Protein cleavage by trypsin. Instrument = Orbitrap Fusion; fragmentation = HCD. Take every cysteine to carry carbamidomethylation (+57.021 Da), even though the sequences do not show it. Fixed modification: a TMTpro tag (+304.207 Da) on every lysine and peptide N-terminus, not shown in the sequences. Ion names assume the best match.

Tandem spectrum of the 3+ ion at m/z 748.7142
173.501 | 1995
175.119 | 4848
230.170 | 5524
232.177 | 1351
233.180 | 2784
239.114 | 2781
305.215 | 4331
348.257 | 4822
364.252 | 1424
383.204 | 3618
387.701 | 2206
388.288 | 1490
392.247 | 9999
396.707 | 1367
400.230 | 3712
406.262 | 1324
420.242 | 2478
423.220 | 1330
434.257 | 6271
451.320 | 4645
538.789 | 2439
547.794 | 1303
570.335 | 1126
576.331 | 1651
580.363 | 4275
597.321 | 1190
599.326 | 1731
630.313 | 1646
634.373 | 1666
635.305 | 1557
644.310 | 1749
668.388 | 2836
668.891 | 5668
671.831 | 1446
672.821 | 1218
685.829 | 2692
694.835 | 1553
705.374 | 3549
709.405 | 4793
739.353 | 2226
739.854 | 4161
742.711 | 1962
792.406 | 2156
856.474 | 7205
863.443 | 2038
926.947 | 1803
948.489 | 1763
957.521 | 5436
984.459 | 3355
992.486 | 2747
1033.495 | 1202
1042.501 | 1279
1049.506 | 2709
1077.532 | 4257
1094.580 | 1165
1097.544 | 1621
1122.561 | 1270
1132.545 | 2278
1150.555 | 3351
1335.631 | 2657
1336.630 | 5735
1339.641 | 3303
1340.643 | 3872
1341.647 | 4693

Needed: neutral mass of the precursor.
2243.121 Da, where the mass equals 3 times (m/z − 1.00728).

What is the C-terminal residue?
The residue is lysine (K).

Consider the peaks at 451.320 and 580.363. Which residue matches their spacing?
Gap: 129.043 | Match: glutamate (E) | Residue mass: 129.043

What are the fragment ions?
int. TH 239.114 | cleaved tag 305.215 | a1 364.252 | b1 392.247 | y1 451.320 | y6-18^2+ 538.789 | y6^2+ 547.794 | b3 576.331 | y2 580.363 | b10-18^2+ 635.305 | b10^2+ 644.310 | b11-18^2+ 685.829 | b11^2+ 694.835 | b4 705.374 | y3 709.405 | precursor-18^3+ 742.711 | b5 792.406 | y4 856.474 | b6 863.443 | y14^2+ 926.947 | y5 957.521 | b7 992.486 | b8 1049.506 | y6 1094.580 | precursor^2+ 1122.561 | b9-18 1132.545 | b9 1150.555

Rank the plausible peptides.
  SPSESAEGTHTFEEK, probability 99%
Probably co-isolated: DETNYGIPQR, charge 2, m/z 748.89; its peaks: y1 175.119 | y3 400.230 | y5 570.335 | y8 948.489 | b6 984.459 | y9 1077.532 | b7 1097.544